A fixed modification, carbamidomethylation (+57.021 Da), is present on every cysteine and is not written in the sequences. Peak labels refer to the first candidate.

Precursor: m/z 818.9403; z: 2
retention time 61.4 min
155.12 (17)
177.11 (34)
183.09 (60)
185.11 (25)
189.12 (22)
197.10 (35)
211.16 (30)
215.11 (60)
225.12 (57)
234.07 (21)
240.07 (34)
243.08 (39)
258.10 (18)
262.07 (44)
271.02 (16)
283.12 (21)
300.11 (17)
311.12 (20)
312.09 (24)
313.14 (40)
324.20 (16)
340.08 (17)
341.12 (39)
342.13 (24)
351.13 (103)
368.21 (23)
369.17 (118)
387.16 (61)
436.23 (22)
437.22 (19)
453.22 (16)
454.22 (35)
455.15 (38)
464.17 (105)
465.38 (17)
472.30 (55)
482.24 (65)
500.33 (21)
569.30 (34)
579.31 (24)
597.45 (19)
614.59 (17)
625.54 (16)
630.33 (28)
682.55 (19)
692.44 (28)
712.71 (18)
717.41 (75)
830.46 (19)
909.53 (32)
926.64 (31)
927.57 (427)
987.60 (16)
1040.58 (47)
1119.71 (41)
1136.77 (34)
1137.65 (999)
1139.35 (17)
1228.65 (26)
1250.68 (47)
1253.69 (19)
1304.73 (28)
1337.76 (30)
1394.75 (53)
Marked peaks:
y1: 185.11
y2: 313.14
y5: 630.33
y6: 717.41
y8: 927.57
y8 2+: 464.17
y9: 1040.58
y10: 1137.65
y11: 1250.68
y12: 1337.76
y13: 1394.75
b2: 243.08
b3: 300.11
b4: 387.16
b5: 500.33
y8-H2O: 909.53
y10-H2O: 1119.71
b2-H2O: 225.12
b3-NH3: 283.12
b4-H2O: 369.17
b5-H2O: 482.24
b6-H2O: 579.31
b7-H2O: 692.44
a2: 215.11
a5: 472.30
Best candidate: ELGSLPLPLSTSEQR(+10) (prob. 0.99)
Molecular formula: C64[13C]6H119N15[15N]4O25 | Precursor mass error: -2.9 ppm | Organism: Homo sapiens | Neutral mass: 1635.866 Da | Order not fixed by the main ion series: E1-L2, P8-L9, T11-E13

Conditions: The sample derives from Homo sapiens. SILAC-labelled HEK293 Flp-In T-REx cells, siRNA knockdown for 72 h, equal lysate amounts mixed, urea lysis, reduction/alkylation, tryptic in-solution digestion; Vanquish Neo UHPLC coupled to Orbitrap Ascend Tribrid. Sample conditions: strain: HEK293 Flp-In T-REx; material: whole cell lysate; medium: SILAC DMEM high glucose with 10% dialyzed FBS; time: 72 h after siRNA transfection; silac mix: TRABD siRNA versus non-targeting siRNA. Proteins were proteolysed with trypsin. Data were collected with HCD fragmentation on Orbitrap Ascend. MS2 resolution: low (0.5 m/z tolerance).